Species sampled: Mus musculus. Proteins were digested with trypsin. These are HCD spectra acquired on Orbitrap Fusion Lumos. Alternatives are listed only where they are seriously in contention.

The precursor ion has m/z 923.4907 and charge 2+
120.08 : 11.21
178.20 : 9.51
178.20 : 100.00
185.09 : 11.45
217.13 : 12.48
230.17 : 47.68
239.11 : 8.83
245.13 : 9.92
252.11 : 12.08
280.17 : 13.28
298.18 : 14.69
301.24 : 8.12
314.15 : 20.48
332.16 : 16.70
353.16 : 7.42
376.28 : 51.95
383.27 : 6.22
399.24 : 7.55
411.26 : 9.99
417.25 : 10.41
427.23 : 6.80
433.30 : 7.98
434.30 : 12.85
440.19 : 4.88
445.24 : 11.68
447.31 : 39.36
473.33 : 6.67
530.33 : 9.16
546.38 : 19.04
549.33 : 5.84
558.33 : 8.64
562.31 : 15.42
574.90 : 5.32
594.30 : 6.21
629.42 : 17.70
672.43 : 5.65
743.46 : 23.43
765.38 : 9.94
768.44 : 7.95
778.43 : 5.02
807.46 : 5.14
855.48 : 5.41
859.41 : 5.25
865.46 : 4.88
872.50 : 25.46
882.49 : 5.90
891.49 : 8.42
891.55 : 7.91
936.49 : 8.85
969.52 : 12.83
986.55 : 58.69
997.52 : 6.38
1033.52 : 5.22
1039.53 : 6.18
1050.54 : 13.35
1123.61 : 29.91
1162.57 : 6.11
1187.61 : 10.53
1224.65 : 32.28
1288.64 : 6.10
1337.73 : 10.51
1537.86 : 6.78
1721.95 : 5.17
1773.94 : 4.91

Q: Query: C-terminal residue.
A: The residue is lysine (K).

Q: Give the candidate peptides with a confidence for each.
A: FPSLLTHNENM(ox)VAK(tmt), probability 0.99

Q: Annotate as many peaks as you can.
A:
376.28: y1
447.31: y2
546.38: y3
807.46: y5
936.49: y6
1050.54: y7
1187.61: y8
594.30: y8^2
245.13: b2
332.16: b3
445.24: b4
558.33: b5
1039.53: b9
629.42: y4-CH4SO
743.46: y5-CH4SO
872.50: y6-CH4SO
986.55: y7-CH4SO
1033.52: y7-NH3
1123.61: y8-CH4SO
562.31: y8-CH4SO^2
1224.65: y9-CH4SO
1337.73: y10-CH4SO
1537.86: y12-CH4SO
314.15: b3-H2O
427.23: b4-H2O
778.43: b7-H2O
217.13: a2
417.25: a4
530.33: a5
891.49: p-CH4SO^2
280.17: int. PSL-H2O
298.18: int. PSL
353.16: int. THN
411.26: int. PSLL
120.08: imm(F)
230.17: tag ion

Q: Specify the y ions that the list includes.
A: y1, y2, y3, y5, y6, y7 and y8.

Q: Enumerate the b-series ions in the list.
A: b2, b3, b4, b5 and b9.

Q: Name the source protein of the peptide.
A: Large ribosomal subunit protein uL1 (Rpl10a, P53026), residues 134 to 147.

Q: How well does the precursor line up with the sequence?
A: m/z calculated: 923.4902. Resulting error: +0.6 ppm.